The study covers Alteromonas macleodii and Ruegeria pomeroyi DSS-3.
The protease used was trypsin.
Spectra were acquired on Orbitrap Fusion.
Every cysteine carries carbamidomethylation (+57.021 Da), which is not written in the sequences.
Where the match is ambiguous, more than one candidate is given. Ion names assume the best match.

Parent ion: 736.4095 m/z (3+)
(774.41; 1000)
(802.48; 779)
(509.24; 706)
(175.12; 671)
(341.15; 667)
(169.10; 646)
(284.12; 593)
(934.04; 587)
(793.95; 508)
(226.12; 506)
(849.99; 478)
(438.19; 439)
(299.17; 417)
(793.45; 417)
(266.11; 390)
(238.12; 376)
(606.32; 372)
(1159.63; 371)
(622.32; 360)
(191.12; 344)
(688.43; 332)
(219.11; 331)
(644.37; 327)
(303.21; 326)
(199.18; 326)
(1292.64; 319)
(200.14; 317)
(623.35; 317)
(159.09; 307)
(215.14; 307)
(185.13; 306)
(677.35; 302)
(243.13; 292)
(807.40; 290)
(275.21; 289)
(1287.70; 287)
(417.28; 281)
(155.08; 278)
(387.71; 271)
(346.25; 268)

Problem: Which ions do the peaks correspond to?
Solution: 155.08 [internal-GP]; 169.10 [internal-PA]; 185.13 [internal-AL]; 200.14 [internal-AK]; 215.14 [internal-EI-CO]; 226.12 [internal-AGP]; 243.13 [internal-EI]; 266.11 [b3-H2O]; 275.21 [y2]; 284.12 [b3]; 299.17 [internal-ALN]; 341.15 [b4]; 346.25 [y3]; 417.28 [y4]; 438.19 [b5]; 509.24 [b6]; 622.32 [b7]; 644.37 [y12++]; 688.43 [y7]; 793.45 [y15++]; 793.95 [y15++ isotope]; 802.48 [y8]; 807.40 [b9]; 849.99 [y16++]; 934.04 [y18++]; 1159.63 [y11]; 1292.64 [b13]

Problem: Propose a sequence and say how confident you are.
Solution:
1) [Gln->pyro-Glu]-QTAGPALNALKDEINSALAAKK (90%)